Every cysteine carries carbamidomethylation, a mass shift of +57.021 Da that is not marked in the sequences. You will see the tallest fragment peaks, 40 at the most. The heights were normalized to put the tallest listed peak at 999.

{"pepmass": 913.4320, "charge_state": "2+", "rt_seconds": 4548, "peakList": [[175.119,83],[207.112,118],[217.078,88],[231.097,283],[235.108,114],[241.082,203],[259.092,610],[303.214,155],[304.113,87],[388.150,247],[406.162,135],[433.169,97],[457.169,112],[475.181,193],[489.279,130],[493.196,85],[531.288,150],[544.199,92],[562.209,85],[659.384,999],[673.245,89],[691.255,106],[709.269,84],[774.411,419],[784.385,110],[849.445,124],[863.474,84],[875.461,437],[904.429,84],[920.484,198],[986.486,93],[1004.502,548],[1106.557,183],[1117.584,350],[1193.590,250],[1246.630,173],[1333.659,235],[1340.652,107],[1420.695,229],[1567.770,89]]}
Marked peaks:
y2 +RK 303.214
y4 +GE 489.279
y6 +GL 659.384
y7 +N(+0.98) 774.411
y8 +T 875.461
y9 +E 1004.502
y10 +I 1117.584
y11 +E 1246.630
y12 +S 1333.659
y13 +S 1420.695
y14 +F 1567.770
y14++ 784.385
b2 +EE 259.092
b3 +F 406.162
b4 +S 493.196
b6 +SE 709.269
y9-H2O 986.486
b2-H2O 241.082
b3-H2O 388.150
b4-H2O 475.181
b6-H2O 691.255
a2 231.097
prec-H2O++ 904.429
FS-CO internal 207.112
FS internal 235.108
SSE internal 304.113
Leading candidate: EEFSSEIETN(+0.98)GLGERK
Confidence in the match: very strong, 99%
Precursor mass error: +6.4 ppm | Bond coverage: 11 of 15 | Source protein: Protein disulfide-isomerase (pdi-3, G5ED07) | Location: 294-309 | Protein's organism: Caenorhabditis elegans | Order not shown by the fragments: G11-L12, G13-E14, R15-K16

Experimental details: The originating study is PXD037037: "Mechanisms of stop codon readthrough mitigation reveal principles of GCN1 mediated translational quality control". The study's record names Caenorhabditis elegans and Homo sapiens. Cleaved with trypsin. The measurements used Q Exactive HF as the mass spectrometer and HCD for fragmentation.